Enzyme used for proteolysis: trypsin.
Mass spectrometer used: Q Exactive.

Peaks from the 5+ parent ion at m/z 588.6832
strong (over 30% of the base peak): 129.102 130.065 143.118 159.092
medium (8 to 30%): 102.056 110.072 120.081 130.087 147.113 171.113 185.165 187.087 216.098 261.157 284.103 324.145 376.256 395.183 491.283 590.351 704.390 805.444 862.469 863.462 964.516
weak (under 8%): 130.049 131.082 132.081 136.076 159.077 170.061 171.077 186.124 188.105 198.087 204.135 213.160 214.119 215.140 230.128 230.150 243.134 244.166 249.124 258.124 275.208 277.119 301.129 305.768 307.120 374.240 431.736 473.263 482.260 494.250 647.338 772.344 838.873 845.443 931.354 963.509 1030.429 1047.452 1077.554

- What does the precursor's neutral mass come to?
  2938.380 Da, found by subtracting 1.00728 from the m/z and multiplying the difference by 5.

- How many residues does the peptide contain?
  24 amino acid residues.

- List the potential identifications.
  VAWHYDEEKIEFEWNTGTNVDTKK
Assignment confidence: 99%
Next best: nothing close

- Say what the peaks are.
  102.056 [Imm-E], 110.072 [Imm-H], 120.081 [Imm-F], 129.102 [y1-H2O], 130.087 [y1-NH3], 131.082 [int TG-CO], 136.076 [Imm-Y], 143.118 [a2], 147.113 [y1], 159.077 [int TG], 159.092 [Imm-W], 171.113 [b2], 186.124 [int NV-CO], 188.105 [int NT-CO], 198.087 [int NT-H2O], 214.119 [int NV], 215.140 [int IE-CO], 216.098 [int NT], 230.128 [int AW-CO], 230.150 [int TK], 243.134 [int IE], 249.124 [int EF-CO], 258.124 [int AW], 275.208 [y2], 277.119 [int EF], 301.129 [int HY], 324.145 [int WH], 376.256 [y3], 395.183 [int AWH], 431.736 [y8(2+)], 482.260 [y9(2+)], 491.283 [y4], 494.250 [b4], 590.351 [y5], 704.390 [y6], 772.344 [b6], 805.444 [y7], 845.443 [y8-NH3], 862.469 [y8], 963.509 [y9], 1030.429 [b8], 1077.554 [y10]

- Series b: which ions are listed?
  b2, b4, b6 and b8.

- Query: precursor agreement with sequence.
  m/z (calc) = 588.6827; error = +0.8 ppm.